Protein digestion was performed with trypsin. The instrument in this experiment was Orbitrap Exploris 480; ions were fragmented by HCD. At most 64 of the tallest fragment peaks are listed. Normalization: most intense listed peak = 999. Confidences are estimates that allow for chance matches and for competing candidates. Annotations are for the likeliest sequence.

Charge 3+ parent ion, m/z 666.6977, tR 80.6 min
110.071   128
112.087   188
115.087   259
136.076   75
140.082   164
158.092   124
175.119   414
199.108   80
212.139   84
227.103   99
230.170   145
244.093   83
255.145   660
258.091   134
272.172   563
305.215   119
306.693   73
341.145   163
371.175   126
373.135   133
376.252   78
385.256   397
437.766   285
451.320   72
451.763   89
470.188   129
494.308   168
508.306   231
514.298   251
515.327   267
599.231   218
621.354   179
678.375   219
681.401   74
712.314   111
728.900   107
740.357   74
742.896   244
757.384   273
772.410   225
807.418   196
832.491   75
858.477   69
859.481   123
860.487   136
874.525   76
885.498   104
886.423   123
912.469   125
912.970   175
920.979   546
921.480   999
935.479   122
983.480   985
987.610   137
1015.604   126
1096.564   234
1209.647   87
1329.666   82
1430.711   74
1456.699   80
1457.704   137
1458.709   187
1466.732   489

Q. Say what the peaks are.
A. y1 (175.119), y2 (272.172), y3 (385.256), y4 (514.298), y6 (757.384), y7 (886.423), y8 (983.480), y9 (1096.564), y10 (1209.647), y12 (1466.732), b1 (376.252), b5++ (451.763), b6 (1015.604), b6++ (508.306), b8++ (621.354), b9++ (678.375), b10++ (742.896), b11++ (807.418), y1-NH3 (158.092), y2-NH3 (255.145), y6-NH3 (740.357), b2-NH3 (515.327), b3-NH3++ (306.693), b4-NH3 (772.410), b5-NH3 (885.498), a6 (987.610), int. PE-CO (199.108), int. PE (227.103), int. EN (244.093), int. PC(+57.02) (258.091), int. PEN (341.145), int. PC(+57.02)I (371.175), int. ENE (373.135), int. PENE (470.188), int. PENEE (599.231), int. PENEEI (712.314), R-NH3 immonium (112.087), whole tag (305.215)

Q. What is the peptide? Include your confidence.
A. (+304.21)-ARPC(+57.02)IIPENEEIPR
Confidence in the match: very high, 99%